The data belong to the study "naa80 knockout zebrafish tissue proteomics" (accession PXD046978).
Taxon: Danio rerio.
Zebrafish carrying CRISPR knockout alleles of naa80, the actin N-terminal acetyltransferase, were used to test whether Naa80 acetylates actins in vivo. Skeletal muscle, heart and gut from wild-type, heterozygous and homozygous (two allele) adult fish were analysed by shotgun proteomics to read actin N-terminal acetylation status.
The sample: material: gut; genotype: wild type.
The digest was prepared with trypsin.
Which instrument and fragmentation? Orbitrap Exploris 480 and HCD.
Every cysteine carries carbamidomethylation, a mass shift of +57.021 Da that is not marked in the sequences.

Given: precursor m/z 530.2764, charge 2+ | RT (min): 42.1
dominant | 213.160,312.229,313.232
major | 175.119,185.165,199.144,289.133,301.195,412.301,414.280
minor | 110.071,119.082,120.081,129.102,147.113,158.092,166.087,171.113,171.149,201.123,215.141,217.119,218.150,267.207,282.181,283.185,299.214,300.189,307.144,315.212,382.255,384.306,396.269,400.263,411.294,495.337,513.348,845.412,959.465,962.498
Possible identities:
1. PTEAVGVVCK (prob. 50%)
2. TPRRQNCK (prob. 5%)
The fragments do not clearly separate these candidates.
Labelled peaks (best match):
129.10 → y1-H2O
147.11 → y1
171.11 → a2
289.13 → y2-H2O
307.14 → y2
962.50 → y9